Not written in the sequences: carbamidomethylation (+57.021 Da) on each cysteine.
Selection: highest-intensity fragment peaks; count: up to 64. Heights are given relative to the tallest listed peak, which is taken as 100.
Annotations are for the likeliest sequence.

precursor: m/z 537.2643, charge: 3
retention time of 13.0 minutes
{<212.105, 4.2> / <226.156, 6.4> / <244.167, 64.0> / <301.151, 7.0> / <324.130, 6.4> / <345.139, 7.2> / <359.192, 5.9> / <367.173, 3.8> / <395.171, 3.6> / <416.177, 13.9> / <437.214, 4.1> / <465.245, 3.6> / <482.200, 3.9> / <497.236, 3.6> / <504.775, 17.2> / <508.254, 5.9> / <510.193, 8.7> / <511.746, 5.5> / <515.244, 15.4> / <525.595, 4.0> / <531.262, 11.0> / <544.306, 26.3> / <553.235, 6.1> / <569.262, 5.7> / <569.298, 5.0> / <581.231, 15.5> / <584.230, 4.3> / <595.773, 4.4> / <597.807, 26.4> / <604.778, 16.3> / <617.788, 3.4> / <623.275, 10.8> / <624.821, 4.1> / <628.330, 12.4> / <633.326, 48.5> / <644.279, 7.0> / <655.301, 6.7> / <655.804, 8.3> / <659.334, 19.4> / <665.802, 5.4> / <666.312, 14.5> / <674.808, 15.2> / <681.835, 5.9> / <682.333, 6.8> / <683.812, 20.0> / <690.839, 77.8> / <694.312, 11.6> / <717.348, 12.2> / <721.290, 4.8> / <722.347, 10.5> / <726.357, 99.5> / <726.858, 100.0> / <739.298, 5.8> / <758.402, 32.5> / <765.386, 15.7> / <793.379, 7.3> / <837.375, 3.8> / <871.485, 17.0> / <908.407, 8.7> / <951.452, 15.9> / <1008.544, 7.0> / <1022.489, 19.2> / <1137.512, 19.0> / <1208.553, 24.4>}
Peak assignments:
212.105: b3-H2O
226.156: y2-H2O
244.167: y2
301.151: int DGK
324.130: int GEH
345.139: b4
359.192: y3
416.177: b5
437.214: int GEHI
465.245: int HIVD
504.775: y9++
531.262: p-H2O+++
544.306: y5
569.298: y10++
584.230: b7-H2O
597.807: y11++
617.788: b13-NH3++
633.326: y12++
659.334: y6
674.808: b14-H2O++
681.835: y13-H2O++
682.333: y13-NH3++
683.812: b14++
690.839: y13++
717.348: y14-H2O++
721.290: b8-H2O
726.357: y14++
726.858: y14++ 13C
739.298: b8
758.402: y7
871.485: y8
951.452: b10
1008.544: y9
Candidate peptides:
* GTADAGEHIVDGKDPK, 99%
Chemical formula: C67H108N20O26
Theoretical neutral mass: 1608.7744 Da
Error: -2.0 ppm
Explained intensity: 71%
Backbone bonds with an ion: 12 of 15
Order not shown by the fragments: G1-T2, G12-K13, P15-K16

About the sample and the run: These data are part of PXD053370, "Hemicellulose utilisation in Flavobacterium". Sample origin: Flavobacterium sp. F52. Sample conditions: strain: DSM2064 (UW101); material: whole cells; medium: minimal A medium with xyloglucan. Peptides were generated by digestion with trypsin. Note that the instrument was Orbitrap Fusion.